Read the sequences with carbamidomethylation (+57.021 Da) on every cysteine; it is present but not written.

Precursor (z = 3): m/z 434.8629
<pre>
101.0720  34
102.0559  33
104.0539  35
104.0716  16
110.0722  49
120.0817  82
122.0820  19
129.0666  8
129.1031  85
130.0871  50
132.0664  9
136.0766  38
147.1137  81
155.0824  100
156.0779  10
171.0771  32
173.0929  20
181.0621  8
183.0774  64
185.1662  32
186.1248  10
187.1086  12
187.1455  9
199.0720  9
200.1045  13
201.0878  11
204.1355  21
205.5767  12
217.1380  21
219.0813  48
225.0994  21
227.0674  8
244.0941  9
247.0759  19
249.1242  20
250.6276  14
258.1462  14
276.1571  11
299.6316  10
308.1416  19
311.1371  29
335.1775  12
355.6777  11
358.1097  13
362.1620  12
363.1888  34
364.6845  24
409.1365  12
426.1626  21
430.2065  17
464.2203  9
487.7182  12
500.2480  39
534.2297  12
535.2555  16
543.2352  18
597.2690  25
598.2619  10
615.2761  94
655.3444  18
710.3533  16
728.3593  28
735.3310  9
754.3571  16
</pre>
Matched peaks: 101.0720 is imm Q; 102.0559 is a1; 104.0539 is imm M; 110.0722 is imm H; 129.1031 is y1-H2O; 130.0871 is y1-NH3; 147.1137 is y1; 173.0929 is a2; 183.0774 is b2-H2O; 200.1045 is internal-AQ; 201.0878 is b2; 219.0813 is internal-DM-CO; 225.0994 is internal-HS; 244.0941 is internal-QD; 247.0759 is internal-DM; 250.6276 is y4^2; 258.1462 is y2-H2O; 276.1571 is y2; 299.6316 is y5-NH3^2; 308.1416 is y5^2; 311.1371 is b3-H2O; 355.6777 is y6-H2O^2; 363.1888 is y3; 364.6845 is y6^2; 426.1626 is b4-H2O; 430.2065 is y7^2; 487.7182 is y8^2; 500.2480 is y4; 543.2352 is y9-NH3^2; 597.2690 is y5-H2O; 615.2761 is y5; 710.3533 is y6-H2O; 728.3593 is y6
Candidates, best first:
1) EAQDMLN(deam)HSEK (0.99)
Mods: deamidation on N7
Elemental formula: C52H83N15O22S
From protein: Rho-associated protein kinase 1 (ROCK1, Q13464)
Protein positions: 654-664
Protein's organism: Homo sapiens
Measured neutral mass: 1301.567 Da

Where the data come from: The analysed material came from Homo sapiens. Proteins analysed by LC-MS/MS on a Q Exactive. Sample conditions: method: Q Exactive, LC-MS/MS. The protease here was trypsin. Method used for fragmentation: HCD.